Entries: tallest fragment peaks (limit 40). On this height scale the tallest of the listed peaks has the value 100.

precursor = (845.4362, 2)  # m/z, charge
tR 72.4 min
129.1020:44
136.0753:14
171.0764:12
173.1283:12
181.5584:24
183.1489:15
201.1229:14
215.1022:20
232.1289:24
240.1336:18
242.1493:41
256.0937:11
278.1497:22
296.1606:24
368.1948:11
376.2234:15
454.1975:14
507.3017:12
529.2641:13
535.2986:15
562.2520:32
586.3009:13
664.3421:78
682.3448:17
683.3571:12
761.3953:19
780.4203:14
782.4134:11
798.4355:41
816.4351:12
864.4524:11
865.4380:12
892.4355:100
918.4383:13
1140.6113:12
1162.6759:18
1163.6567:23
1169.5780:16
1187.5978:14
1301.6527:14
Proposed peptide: IQVGHEPMPPTLGTNV
Confidence in the match: 90%
Modifications: none | Theoretical neutral mass: 1688.8556 Da | From protein: Mitochondrial carrier homolog 1 (MTCH1, Q9NZJ7) | Residues: 106-121 | Organism: Homo sapiens
Identified fragments:
b8: 892.4355
b6: 664.3421
b2: 242.1493
y8: 798.4355
y2: 232.1289
internal-PPT: 296.1606
internal-PPT-H2O: 278.1497
y2-NH3: 215.1022
b7: 761.3953
b11-H2O: 1169.5780
b5: 535.2986
y8-H2O: 780.4203
b11: 1187.5978
a5: 507.3017

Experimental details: Sample: Homo sapiens. Digested with chymotrypsin. The spectra come from Orbitrap Eclipse, and fragmentation was by HCD.